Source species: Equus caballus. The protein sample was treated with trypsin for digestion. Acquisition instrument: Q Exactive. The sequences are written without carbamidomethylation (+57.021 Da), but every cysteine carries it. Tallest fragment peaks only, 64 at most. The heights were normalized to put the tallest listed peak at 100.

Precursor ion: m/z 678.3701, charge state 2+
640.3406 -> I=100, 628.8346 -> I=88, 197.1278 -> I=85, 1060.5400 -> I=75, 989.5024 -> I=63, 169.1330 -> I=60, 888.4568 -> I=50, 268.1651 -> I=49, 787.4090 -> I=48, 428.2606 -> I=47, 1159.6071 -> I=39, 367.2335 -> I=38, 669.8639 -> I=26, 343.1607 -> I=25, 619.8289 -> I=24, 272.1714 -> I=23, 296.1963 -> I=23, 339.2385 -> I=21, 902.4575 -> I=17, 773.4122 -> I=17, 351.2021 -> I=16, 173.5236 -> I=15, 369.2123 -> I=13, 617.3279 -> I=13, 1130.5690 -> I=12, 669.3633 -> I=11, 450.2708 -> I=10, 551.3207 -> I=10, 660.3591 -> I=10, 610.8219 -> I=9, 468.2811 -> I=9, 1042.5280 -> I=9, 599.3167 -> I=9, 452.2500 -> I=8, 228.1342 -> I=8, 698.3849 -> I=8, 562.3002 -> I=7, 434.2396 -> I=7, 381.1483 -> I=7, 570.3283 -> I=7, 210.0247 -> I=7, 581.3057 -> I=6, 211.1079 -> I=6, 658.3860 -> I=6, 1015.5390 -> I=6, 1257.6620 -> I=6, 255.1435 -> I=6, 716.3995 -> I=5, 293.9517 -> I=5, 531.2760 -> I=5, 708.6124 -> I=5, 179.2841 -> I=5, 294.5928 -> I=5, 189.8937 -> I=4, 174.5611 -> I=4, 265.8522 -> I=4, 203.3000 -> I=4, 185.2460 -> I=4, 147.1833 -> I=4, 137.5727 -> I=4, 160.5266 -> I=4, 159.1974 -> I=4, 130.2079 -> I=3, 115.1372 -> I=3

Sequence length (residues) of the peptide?
Its length is 13 residues.

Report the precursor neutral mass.
Using (m/z − 1.00728) × 2, the mass is 1354.726 Da.

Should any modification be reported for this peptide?
No, there is none to report.

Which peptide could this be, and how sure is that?
VPVATTFPDGVPR
Reliability: very strong

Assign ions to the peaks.
- 169.1330: a2
- 197.1278: b2
- 255.1435: y2-NH3
- 268.1651: internal-PVA
- 272.1714: y2
- 296.1963: b3
- 339.2385: a4
- 367.2335: b4
- 369.2123: internal-PVAT
- 428.2606: y4
- 450.2708: b5-H2O
- 468.2811: b5
- 551.3207: b6-H2O
- 617.3279: internal-PVATTF
- 619.8289: y12-H2O^2+
- 628.8346: y12^2+
- 640.3406: y6
- 669.3633: precursor-H2O^2+
- 698.3849: b7-H2O
- 716.3995: b7
- 787.4090: y7
- 888.4568: y8
- 989.5024: y9
- 1042.5280: y10-H2O
- 1060.5400: y10
- 1159.6071: y11

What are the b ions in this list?
b2, b3, b4, b5 and b7.